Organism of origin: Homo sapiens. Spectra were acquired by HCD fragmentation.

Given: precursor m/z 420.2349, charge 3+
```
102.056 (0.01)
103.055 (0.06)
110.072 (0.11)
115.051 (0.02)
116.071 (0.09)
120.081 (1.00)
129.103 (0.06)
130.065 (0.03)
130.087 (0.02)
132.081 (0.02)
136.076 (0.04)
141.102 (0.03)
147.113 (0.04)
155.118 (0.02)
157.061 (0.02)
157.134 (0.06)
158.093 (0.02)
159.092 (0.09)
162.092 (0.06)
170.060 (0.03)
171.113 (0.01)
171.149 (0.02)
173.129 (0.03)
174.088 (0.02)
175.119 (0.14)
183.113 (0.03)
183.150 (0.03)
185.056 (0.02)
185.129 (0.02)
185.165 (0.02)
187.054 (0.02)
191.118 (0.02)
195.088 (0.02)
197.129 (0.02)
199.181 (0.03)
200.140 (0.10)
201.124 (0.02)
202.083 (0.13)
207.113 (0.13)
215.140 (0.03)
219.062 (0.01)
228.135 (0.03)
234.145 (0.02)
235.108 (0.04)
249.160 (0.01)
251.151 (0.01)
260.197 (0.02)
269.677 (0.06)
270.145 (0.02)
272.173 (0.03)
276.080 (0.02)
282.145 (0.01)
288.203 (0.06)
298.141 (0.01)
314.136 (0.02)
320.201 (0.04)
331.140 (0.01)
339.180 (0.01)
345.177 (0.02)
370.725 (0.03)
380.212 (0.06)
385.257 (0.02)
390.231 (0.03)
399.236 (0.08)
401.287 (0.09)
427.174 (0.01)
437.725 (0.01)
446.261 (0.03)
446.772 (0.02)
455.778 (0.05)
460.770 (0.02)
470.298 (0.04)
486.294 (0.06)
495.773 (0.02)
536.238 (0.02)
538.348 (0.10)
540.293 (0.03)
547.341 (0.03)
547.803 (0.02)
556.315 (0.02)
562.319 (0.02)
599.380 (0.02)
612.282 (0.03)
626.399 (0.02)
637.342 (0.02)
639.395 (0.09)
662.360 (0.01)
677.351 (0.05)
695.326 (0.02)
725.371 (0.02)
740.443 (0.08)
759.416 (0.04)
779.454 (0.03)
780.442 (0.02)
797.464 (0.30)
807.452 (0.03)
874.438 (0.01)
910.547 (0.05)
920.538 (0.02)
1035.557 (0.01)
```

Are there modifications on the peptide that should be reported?
No modifications to list.

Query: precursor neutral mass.
Multiplying (m/z − 1.00728) by 3 gives a neutral mass of 1257.683 Da.

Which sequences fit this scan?
* FSNLGTTHLLR | secure, 99%

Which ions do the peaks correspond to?
175.12: y1 +R, 288.20: y2 +L, 401.29: y3 +L, 538.35: y4 +H, 269.68: y4++, 639.40: y5 +T, 320.20: y5++, 740.44: y6 +T, 370.73: y6++, 797.46: y7 +G, 399.24: y7++, 910.55: y8 +L, 455.78: y8++, 556.32: y10++ +SN, 235.11: b2 +FS, 158.09: y1-NH3, 779.45: y7-H2O, 780.44: y7-NH3, 390.23: y7-H2O++, 446.77: y8-H2O++, 547.80: y10-NH3++, 331.14: b3-H2O, 207.11: a2, 171.11: int. LG, 174.09: int. SN-CO, 200.14: int. NL-CO, 202.08: int. SN, 228.14: int. NL, 251.15: int. HL, 110.07: imm H, 120.08: imm F